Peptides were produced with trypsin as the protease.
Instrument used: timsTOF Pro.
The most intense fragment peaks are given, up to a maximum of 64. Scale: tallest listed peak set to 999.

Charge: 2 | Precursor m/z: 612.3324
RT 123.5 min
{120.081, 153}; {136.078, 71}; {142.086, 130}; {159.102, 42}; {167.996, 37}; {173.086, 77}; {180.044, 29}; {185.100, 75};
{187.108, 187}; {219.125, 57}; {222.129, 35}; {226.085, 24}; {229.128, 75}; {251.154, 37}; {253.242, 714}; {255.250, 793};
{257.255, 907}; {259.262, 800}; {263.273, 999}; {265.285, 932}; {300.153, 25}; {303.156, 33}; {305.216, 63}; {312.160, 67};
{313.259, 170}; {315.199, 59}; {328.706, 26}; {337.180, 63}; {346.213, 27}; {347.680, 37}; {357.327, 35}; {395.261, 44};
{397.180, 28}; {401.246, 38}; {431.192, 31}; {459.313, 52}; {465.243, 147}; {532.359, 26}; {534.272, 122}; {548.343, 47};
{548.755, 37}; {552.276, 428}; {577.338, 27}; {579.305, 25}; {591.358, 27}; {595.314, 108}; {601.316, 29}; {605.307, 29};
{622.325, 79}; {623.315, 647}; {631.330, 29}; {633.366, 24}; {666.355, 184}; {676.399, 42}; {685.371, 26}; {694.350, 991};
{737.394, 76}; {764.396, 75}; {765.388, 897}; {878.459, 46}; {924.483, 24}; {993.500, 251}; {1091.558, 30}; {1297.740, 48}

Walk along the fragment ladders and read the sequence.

Taking the precursor at m/z 612.3324 with its charge of 2+, we get a neutral mass of 1222.650 Da.

Start at 1.007 (a proton) and follow the b series from the N-terminus:
b1 465.243: +464.236 = C(+57.02) with the terminal +304.21
b2 552.276: +87.033 = S
b3 623.315: +71.039 = A
b4 694.350: +71.035 = A
b5 765.388: +71.038 = A
b6 878.459: +113.071 = L/I
b7 993.500: +115.041 = D
Step from the last b ion to MH+ less water: 212.15 = a gap that may be L/I + V (this step gives no order)

These steps get as far as (tmtpro)-C(cam)SAAALD<212.15>, leaving the gaps open. L stands for leucine or isoleucine, which have the same mass.

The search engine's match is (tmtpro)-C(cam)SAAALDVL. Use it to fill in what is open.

212.15 Da is VL, whose residues add up to 212.152.
Calculated mass 1222.655 Da; observed 1222.650 Da.

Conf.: 0.99
Peak annotations: 300.153 (internal-ALD), 305.216 (intact tag), 465.243 (b1), 534.272 (b2-H2O), 552.276 (b2), 595.314 (a3), 605.307 (b3-H2O), 623.315 (b3), 666.355 (a4), 694.350 (b4), 737.394 (a5), 765.388 (b5), 878.459 (b6), 993.500 (b7)